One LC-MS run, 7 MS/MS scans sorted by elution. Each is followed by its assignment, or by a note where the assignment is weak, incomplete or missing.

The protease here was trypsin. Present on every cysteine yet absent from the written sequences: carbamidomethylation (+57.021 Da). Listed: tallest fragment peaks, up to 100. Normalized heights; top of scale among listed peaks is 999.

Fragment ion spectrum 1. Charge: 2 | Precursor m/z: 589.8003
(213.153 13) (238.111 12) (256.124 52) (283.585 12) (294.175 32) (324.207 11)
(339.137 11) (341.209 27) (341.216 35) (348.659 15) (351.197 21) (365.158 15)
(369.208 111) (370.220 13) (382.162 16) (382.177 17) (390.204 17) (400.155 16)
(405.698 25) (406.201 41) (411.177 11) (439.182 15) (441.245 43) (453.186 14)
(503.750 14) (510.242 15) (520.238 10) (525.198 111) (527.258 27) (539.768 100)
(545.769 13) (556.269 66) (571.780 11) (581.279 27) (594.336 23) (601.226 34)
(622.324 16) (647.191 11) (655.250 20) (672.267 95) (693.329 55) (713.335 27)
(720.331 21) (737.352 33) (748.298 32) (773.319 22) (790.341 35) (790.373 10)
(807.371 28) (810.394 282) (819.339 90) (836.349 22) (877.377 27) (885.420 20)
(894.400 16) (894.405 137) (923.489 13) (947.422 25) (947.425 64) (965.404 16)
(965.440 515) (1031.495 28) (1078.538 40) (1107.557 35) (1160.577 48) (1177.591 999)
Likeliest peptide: VIASNHDFFK with an M+1 precursor (confidence 99%)
Explained intensity: 59% | Order taken from the database: none
Peak labels: y2+ at 294.175 | internal SNH at 339.137 | y3+ at 441.245 | y9++ at 539.768 | y4+ at 556.269 | a6+ at 594.336 | b6+ at 622.324 | y5+ at 693.329 | b7-NH3+ at 720.331 | b7+ at 737.352 | y6-NH3+ at 790.341 | y6+ at 807.371 | y7-NH3+ at 877.377 | y7+ at 894.405 | y8-H2O+ at 947.425 | y8+ at 965.440 | b9+ at 1031.495 | y9+ at 1078.538 | precursor+ at 1177.591

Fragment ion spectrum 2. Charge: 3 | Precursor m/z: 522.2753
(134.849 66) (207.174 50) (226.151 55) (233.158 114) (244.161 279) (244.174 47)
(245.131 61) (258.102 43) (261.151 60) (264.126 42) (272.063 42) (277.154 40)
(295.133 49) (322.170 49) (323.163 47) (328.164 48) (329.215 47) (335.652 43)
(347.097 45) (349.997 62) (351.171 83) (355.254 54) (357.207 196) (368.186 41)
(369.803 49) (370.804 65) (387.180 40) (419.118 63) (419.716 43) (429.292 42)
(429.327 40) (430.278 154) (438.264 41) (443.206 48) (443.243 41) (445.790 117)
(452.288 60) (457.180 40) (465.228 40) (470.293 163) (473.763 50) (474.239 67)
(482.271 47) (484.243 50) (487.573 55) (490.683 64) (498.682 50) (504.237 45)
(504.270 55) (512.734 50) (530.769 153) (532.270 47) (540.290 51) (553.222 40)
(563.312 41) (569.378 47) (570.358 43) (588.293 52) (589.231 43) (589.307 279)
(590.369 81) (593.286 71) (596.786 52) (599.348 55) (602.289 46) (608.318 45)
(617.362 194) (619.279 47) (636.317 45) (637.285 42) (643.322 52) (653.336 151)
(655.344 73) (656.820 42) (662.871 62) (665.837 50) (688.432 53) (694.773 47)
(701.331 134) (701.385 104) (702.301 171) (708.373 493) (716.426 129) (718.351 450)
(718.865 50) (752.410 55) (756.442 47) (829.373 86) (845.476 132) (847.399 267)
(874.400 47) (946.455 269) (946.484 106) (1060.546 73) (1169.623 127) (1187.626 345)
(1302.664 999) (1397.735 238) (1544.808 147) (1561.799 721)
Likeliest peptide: FIDKIVEECGKPK with an M+2 precursor (confidence 99%)
Explained intensity: 50% | Order taken from the database: C9-K11, P12-K13
Peak labels: a2+ at 233.158 | y2+ at 244.161 | internal ECG at 347.097 | y6-NH3++ at 351.171 | internal EEC at 419.118 | internal CGKP at 443.206 | y8-NH3++ at 465.228 | internal IDKI at 470.293 | b4+ at 504.270 | y5+ at 589.307 | b5-H2O+ at 599.348 | b5+ at 617.362 | y11-NH3++ at 643.322 | a6+ at 688.432 | y6-NH3+ at 701.331 | y12++ at 708.373 | b6+ at 716.426 | y6+ at 718.351 | y7-H2O+ at 829.373 | b7+ at 845.476 | y7+ at 847.399 | y8+ at 946.455 | y10-H2O+ at 1169.623 | y10+ at 1187.626 | y11+ at 1302.664 | y12-H2O+ at 1397.735

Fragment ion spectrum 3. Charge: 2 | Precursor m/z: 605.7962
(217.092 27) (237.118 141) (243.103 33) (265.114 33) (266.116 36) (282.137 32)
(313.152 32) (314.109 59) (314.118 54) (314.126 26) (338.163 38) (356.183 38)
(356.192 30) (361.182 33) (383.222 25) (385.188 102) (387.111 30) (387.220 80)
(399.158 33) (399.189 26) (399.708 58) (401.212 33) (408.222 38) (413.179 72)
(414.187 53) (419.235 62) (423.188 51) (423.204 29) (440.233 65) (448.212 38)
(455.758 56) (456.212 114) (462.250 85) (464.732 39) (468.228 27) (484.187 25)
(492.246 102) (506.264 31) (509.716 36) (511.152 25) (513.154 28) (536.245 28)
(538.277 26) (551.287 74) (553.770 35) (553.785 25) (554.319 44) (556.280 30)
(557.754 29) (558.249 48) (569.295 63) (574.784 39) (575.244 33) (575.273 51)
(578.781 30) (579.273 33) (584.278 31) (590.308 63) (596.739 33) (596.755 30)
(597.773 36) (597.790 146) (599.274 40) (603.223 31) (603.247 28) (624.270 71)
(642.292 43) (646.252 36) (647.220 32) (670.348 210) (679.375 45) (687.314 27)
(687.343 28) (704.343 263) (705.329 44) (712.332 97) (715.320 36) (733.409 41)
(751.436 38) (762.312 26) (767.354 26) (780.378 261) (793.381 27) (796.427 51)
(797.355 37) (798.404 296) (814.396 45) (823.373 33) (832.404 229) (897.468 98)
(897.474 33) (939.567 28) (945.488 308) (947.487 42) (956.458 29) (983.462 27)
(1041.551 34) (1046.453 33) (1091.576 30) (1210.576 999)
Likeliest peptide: TYIQNQVMGR with an M+1 precursor (confidence 45%); alternatively TYLQNQVMGR with an M+1 precursor (confidence 45%)
Peak labels, taking the likeliest candidate: a2+ at 237.118 | b2+ at 265.114 | y4+ at 462.250 | y8-NH3++ at 464.732 | b4+ at 506.264 | y5+ at 590.308 | y6-NH3+ at 687.314 | y6+ at 704.343 | y7+ at 832.404 | y8+ at 945.488

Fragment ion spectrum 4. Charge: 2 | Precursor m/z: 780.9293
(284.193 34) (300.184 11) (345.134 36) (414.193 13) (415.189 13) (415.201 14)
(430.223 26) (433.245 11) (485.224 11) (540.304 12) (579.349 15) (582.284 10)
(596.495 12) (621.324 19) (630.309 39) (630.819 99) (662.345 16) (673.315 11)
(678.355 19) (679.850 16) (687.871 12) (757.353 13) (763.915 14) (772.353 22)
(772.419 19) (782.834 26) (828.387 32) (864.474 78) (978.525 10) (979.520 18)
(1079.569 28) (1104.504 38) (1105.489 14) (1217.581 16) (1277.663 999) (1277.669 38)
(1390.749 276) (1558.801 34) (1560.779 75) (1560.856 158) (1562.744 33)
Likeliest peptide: AVIPTTNPTSTAIFK (confidence 90%)
Precursor error: -7.6 ppm | Explained intensity: 32% | Order taken from the database: A1-V2, P4-T5, P8-S10, T11-K15
Peak labels: b3+ at 284.193 | internal TAIF at 433.245 | y5+ at 579.349 | y12-NH3++ at 630.819 | precursor-NH3++ at 772.419 | y8+ at 864.474 | y9+ at 978.525 | y10+ at 1079.569 | y12+ at 1277.669 | y13+ at 1390.749 | precursor+ at 1560.856

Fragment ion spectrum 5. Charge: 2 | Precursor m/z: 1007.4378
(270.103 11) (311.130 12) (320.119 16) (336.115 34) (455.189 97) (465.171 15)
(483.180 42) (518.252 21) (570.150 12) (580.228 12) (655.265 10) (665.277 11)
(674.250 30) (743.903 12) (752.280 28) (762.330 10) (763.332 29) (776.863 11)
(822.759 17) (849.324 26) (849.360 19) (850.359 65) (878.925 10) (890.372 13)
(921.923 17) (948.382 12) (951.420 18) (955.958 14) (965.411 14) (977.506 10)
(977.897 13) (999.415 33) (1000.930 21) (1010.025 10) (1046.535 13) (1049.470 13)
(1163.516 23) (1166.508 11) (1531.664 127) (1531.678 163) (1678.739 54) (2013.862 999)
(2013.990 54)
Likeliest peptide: N[Deamidated]GYFPDGVNSLSEDDGQAK (confidence 85%); alternatively anything else (confidence 15%)
Precursor error: +0.5 ppm | Explained intensity: 71% | Order taken from the database: N1-Y3, D6-G7, S10-L11, E13-D14, D15-K19
Peak labels: b3+ at 336.115 | a4+ at 455.189 | b4-H2O+ at 465.171 | b4+ at 483.180 | y5+ at 518.252 | b5+ at 580.228 | b7+ at 752.280 | y7+ at 762.330 | y8+ at 849.360 | b9-NH3+ at 948.382 | b9+ at 965.411 | y10+ at 1049.470 | y11+ at 1163.516 | y15+ at 1531.678 | y16+ at 1678.739 | precursor+ at 2013.862

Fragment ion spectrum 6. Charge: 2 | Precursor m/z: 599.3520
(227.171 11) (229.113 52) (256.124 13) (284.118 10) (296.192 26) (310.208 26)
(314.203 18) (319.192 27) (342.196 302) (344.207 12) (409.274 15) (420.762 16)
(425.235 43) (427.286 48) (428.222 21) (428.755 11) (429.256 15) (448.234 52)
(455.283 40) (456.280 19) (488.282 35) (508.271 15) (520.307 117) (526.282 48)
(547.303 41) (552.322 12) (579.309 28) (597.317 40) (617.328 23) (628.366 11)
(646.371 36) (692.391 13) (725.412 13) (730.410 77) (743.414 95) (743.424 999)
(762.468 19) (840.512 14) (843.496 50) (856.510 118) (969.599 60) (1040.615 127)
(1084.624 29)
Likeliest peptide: IDIIPVVEATK (confidence 99%)
Precursor error: -10.2 ppm | Explained intensity: 72% | Order taken from the database: A9-K11
Peak labels: internal II at 227.171 | b2+ at 229.113 | internal PVV at 296.192 | internal IPV at 310.208 | a3+ at 314.203 | y3+ at 319.192 | b3+ at 342.196 | internal PVVE at 425.235 | a4+ at 427.286 | y8++ at 428.755 | y4+ at 448.234 | b4+ at 455.283 | y5+ at 547.303 | internal PVVEAT at 597.317 | y6-H2O+ at 628.366 | y6+ at 646.371 | y7-H2O+ at 725.412 | y7+ at 743.424 | y8+ at 856.510 | y9+ at 969.599 | y10+ at 1084.624

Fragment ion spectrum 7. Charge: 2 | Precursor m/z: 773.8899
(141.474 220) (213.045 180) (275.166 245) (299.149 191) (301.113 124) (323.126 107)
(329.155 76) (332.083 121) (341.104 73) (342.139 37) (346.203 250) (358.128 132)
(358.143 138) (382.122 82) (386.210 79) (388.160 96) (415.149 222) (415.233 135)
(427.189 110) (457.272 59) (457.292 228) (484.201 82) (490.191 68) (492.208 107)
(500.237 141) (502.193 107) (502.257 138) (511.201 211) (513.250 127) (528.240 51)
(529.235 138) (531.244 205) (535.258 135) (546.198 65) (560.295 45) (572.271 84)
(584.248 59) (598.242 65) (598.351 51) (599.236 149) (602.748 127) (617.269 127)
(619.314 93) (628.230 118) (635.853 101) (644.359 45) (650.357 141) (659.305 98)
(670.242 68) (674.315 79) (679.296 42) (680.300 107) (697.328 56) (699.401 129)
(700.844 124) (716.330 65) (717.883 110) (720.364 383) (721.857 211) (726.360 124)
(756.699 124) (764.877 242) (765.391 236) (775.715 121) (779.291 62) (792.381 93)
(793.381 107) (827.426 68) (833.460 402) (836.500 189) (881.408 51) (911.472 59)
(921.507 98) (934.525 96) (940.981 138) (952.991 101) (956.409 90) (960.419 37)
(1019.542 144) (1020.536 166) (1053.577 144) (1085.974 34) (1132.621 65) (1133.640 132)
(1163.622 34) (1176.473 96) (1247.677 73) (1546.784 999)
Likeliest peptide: NDAGGLSVLTSWAAGK (confidence 99%)
Precursor error: -8.7 ppm | Explained intensity: 36% | Order taken from the database: N1-A3, S7-V8, S11-W12, A14-K16
Peak labels: y3+ at 275.166 | b3+ at 301.113 | b4-NH3+ at 341.104 | y4+ at 346.203 | b4+ at 358.143 | b5+ at 415.149 | b6+ at 528.240 | b7-NH3+ at 598.242 | y6+ at 619.314 | y14-H2O++ at 650.357 | b8-NH3+ at 697.328 | y7+ at 720.364 | precursor-H2O++ at 764.877 | precursor-NH3++ at 765.391 | b9+ at 827.426 | y8+ at 833.460 | y10+ at 1019.542 | y10+ iso1 at 1020.536 | y11+ at 1132.621 | precursor+ at 1546.784